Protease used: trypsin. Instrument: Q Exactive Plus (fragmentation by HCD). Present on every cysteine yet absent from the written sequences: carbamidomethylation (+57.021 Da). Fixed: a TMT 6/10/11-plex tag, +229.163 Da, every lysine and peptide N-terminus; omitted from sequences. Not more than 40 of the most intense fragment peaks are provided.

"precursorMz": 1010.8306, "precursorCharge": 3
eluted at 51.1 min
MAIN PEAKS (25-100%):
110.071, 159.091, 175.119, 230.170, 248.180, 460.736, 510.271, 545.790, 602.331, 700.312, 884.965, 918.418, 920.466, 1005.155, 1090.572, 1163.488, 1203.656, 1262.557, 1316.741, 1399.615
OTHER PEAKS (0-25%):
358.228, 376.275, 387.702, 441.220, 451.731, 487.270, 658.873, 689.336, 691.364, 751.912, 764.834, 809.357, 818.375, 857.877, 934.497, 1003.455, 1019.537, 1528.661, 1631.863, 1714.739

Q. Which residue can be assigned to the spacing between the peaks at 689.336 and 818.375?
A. The gap amounts to 129.039; the matching residue is glutamate (E) at residue mass 129.043.

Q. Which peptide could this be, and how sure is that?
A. {"QEGFTQVALLWEHVCNAETFHER": "99%"}

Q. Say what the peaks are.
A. y1 = 175.119 | y3 = 441.220 | y5 = 689.336 | y6 = 818.375 | y8 = 1003.455 | y9 = 1163.488 | y10 = 1262.557 | y11 = 1399.615 | y11 2+ = 700.312 | y12 = 1528.661 | y12 2+ = 764.834 | y13 = 1714.739 | y13 2+ = 857.877 | b1 = 358.228 | b2 = 487.270 | b4 = 691.364 | b6 = 920.466 | b7 = 1019.537 | b8 = 1090.572 | b9 = 1203.656 | b10 = 1316.741 | b12 = 1631.863 | b13 2+ = 884.965 | b14 2+ = 934.497 | parent-NH3 3+ = 1005.155 | imm(H) = 110.071 | imm(W) = 159.091 | whole tag = 230.170

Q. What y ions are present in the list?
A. y1, y3, y5, y6, y8, y9, y10, y11, y12 and y13.

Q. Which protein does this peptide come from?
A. Rubrerythrin (DQK91_18450, A0A6P1ZBI9), residues 114 to 136.

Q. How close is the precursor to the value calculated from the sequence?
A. The error is +1.4 ppm, given a calculated m/z of 1010.8292.

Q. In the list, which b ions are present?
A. b1, b2, b4, b6, b7, b8, b9, b10, b12, b13 and b14.